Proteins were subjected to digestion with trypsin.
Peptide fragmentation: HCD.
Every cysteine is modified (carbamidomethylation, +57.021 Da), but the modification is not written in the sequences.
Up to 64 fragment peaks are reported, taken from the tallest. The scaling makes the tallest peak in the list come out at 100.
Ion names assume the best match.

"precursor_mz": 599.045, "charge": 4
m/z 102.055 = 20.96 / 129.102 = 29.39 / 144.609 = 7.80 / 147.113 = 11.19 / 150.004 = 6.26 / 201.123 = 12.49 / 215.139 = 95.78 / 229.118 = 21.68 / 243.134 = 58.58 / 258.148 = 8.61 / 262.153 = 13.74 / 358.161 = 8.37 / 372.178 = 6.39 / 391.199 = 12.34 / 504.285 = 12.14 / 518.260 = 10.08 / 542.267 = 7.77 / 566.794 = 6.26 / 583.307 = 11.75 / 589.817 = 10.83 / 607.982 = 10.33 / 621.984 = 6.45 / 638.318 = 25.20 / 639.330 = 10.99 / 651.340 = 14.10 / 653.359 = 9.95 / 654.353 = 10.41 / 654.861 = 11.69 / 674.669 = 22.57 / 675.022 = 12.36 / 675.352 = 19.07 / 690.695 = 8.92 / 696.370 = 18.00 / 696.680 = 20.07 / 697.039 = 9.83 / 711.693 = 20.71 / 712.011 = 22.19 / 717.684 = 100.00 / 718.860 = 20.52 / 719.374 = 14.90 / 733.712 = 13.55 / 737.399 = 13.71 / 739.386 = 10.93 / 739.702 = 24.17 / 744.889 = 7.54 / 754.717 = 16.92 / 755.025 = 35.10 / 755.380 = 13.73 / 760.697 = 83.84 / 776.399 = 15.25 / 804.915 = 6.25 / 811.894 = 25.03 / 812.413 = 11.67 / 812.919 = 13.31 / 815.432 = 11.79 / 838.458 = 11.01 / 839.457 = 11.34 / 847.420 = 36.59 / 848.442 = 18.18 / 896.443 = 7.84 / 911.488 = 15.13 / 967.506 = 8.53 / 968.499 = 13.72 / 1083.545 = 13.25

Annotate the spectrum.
{"y2 +SR": 262.153, "y3 +E": 391.199, "y4 +I": 504.285, "y11++": 654.353, "y12++ +E": 718.860, "y14++ +AD": 811.894, "y15++ +A": 847.420, "y16+++ +K": 607.982, "y18+++ +AE": 674.669, "y19+++ +E": 717.684, "y20+++ +E": 760.697, "b2 +LE": 243.134, "b3 +E": 372.178, "a2": 215.139, "EK internal": 258.148, "Imm-E": 102.055}

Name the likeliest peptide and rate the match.
LEEAEKAADESERGM[Oxidation]KVIESR, probability 0.99